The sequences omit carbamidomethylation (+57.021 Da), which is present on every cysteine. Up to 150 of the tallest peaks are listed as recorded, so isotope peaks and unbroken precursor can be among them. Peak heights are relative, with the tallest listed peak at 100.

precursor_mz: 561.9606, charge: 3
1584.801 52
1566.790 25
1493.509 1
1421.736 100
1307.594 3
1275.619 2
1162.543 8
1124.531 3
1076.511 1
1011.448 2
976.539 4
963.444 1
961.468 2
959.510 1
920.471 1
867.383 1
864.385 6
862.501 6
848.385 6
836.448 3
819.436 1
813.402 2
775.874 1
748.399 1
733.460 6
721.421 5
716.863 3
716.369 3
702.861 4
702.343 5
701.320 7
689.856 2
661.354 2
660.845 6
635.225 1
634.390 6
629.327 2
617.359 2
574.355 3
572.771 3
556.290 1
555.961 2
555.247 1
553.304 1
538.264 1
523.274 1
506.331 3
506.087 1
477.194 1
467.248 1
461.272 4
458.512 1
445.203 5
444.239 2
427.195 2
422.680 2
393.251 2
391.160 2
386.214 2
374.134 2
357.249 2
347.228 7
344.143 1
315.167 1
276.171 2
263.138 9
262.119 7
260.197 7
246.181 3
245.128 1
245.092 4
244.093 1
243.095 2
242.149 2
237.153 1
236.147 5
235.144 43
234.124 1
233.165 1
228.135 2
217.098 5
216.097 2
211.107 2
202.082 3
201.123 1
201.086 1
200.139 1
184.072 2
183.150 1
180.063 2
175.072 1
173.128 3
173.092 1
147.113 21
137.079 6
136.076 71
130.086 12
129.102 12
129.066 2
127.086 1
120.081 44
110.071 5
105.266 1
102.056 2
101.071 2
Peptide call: VYTQRAEDFLNSLK
Certainty: 99%
Modified residues: none
Formula: C75H118N20O24
Calculated monoisotopic mass: 1682.8628 Da
Precursor mass error: -1.7 ppm
Explained intensity: 74%
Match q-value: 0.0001
Source protein: Apolipoprotein B-100 (apoba, A0A8N7T7N7)
Position in protein: 4278-4291
Organism: Danio rerio
Residues the ladder does not order: Q4-E7
Fragment matches: y1 (147.113) | y2 (260.197) | y3 (347.228) | y4 (461.272) | y5 (574.355) | y6 (721.421) | y7 (836.448) | y11^2+ (660.845) | y12 (1421.736) | y13 (1584.801) | b2 (263.138) | b8 (963.444) | y1-H2O (129.102) | y1-NH3 (130.086) | y12-NH3^2+ (702.861) | y13-H2O (1566.790) | b2-H2O (245.128) | a2 (235.144) | precursor-H2O^3+ (555.961) | internal AE-CO (173.092) | internal SL-CO (173.128) | internal NS-H2O (184.072) | internal LN-CO (200.139) | internal AE (201.086) | internal SL (201.123) | internal NS (202.082) | internal LN (228.135) | internal LNS (315.167) | internal TQR (386.214) | imm. Q (101.071) | imm. E (102.056) | imm. F (120.081) | imm. Y (136.076) | imm. Y iso1 (137.079) | a2 iso1 (236.147) | a2 iso2 (237.153) | precursor-H2O^3+ iso1 (556.290)

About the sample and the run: Material from Danio rerio was analysed. Protein cleavage by trypsin. Data acquired on Q Exactive. Charge deconvolution was applied to those fragments whose charge was readable.